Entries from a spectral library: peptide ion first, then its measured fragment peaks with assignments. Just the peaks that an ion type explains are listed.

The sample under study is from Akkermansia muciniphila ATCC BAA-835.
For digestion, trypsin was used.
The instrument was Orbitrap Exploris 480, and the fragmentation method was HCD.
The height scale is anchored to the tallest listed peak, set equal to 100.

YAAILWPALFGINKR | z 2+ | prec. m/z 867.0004
120.081 19 imm(F)
136.076 10 imm(Y)
157.133 4 int(AI-CO)
159.092 8 imm(W)
175.119 7 y1
185.129 3 int(AI)
207.112 3 a2
235.107 13 b2
256.166 5 int(AAI)
298.214 4 int(AIL)
300.170 3 int(LW)
306.145 29 b3
369.252 6 int(AAIL)
391.235 11 a4
419.229 22 b4
504.317 5 a5
508.305 8 y9 2+
532.314 9 b5
601.348 5 y10 2+
718.391 6 b6
734.427 7 y6
918.553 6 y8
1015.605 100 y9
1201.683 31 y10
1203.666 6 b11
1314.769 18 y11
1316.754 3 b12
Probability correct: 0.99

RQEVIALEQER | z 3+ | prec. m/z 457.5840
101.071 3 imm(Q)
102.055 8 imm(E)
157.133 13 int(IA-CO)
175.119 15 y1
185.129 8 int(IA)
240.098 5 int(QE-H2O)
257.142 5 b4 2+
258.109 3 int(QE)
285.166 5 b2
287.135 4 y2-NH3
304.160 7 y2
337.676 4 y5 2+
386.217 5 a3
397.183 3 b3-NH3
414.209 55 b3
432.219 33 y3
485.283 13 a4
513.278 100 b4
543.251 10 y4-H2O
561.262 75 y4
598.368 17 a5
626.362 53 b5
657.323 3 y5-NH3
669.402 13 a6
674.346 59 y5
697.398 54 b6
727.373 3 y6-H2O
728.357 4 y6-NH3
745.383 71 y6
810.483 8 b7
858.467 10 y7
Probability correct: 0.99

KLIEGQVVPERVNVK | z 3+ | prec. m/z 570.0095
101.071 8 imm(Q)
129.102 92 y1-H2O
130.087 8 y1-NH3
147.113 13 y1
186.088 7 int(GQ)
242.187 6 b2
243.135 5 int(IE)
315.129 5 int(EGQ)
355.269 5 b3
414.201 6 int(EGQV)
421.248 18 y7 2+
428.211 5 int(IEGQ)
499.265 14 int(ERVN)
564.333 11 precursor-NH3 3+
596.313 6 int(PERVN)
612.858 13 y11 2+
652.364 8 b6-NH3
668.373 4 y12-H2O 2+
669.393 26 b6
677.379 21 y12 2+
731.922 8 b13 2+
733.920 30 y13 2+
768.462 29 b7
790.462 19 y14 2+
823.474 6 y7-H2O
824.462 11 y7-NH3
841.490 100 y7
940.556 18 y8
1039.630 11 y9
1224.715 5 y11
Probability correct: 0.99

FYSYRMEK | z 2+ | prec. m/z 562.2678
112.087 8 imm(R-NH3)
120.081 88 imm(F)
129.102 15 y1-H2O
130.086 7 y1-NH3
136.076 52 imm(Y)
147.113 13 y1
283.144 66 a2
311.139 8 b2
407.197 10 y3
488.732 13 y7 2+
795.382 5 y6-H2O
796.366 8 y6-NH3
813.393 100 y6
976.459 26 y7
977.457 28 y7 isotope
Probability correct: 0.98

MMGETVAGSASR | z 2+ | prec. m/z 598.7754
104.053 20 imm(M)
175.119 51 y1
235.093 30 a2
263.088 13 b2
320.109 11 b3
477.243 24 y5
548.284 62 y6
589.764 9 precursor-H2O 2+
647.351 33 y7
731.368 100 y8-NH3
748.395 40 y8
877.440 10 y9
916.450 9 y10-H2O
934.461 87 y10
1065.499 18 y11
Probability correct: 0.99